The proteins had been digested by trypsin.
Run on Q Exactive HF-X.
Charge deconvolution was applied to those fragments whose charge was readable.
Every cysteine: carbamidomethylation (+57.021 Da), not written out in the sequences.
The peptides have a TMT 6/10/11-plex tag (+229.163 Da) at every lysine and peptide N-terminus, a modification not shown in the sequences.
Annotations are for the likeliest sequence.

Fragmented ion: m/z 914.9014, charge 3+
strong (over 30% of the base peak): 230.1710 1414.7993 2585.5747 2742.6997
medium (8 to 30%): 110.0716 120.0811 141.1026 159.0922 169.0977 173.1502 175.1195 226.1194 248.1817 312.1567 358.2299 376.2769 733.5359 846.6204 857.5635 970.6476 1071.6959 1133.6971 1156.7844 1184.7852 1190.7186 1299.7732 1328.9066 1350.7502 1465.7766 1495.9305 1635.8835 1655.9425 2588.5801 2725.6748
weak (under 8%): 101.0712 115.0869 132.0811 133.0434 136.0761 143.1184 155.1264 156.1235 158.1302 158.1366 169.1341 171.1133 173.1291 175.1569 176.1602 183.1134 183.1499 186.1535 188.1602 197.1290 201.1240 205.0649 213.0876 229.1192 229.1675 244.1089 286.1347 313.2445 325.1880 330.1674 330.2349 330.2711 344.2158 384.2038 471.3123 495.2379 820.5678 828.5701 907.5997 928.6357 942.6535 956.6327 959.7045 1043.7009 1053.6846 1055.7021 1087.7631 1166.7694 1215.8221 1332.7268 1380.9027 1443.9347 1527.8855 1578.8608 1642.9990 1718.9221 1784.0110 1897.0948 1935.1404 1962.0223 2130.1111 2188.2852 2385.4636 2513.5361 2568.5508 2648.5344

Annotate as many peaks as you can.
Q immonium: 101.0712
intact tag: 230.1710
a1: 330.2349
b1: 358.2299
y1: 376.2769
b2: 471.3123
y2: 733.5359
b3: 828.5701
y3: 846.6204
a4: 928.6357
b4: 956.6327
y4: 959.7045
b5: 1055.7021
y5: 1087.7631
y6: 1215.8221
b7: 1299.7732
y7: 1328.9066
b8: 1414.7993
y8: 1443.9347
b9: 1527.8855
b10: 1655.9425
b11: 1784.0110
b12: 1897.0948
y14: 2385.4636
precursor: 2742.6997

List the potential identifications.
- QIKQVEDDIQQLLKK (prob. 99%)

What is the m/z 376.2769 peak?
The peak at m/z 376.2769 belongs to y1, i.e. the last residue (K), charge 1+.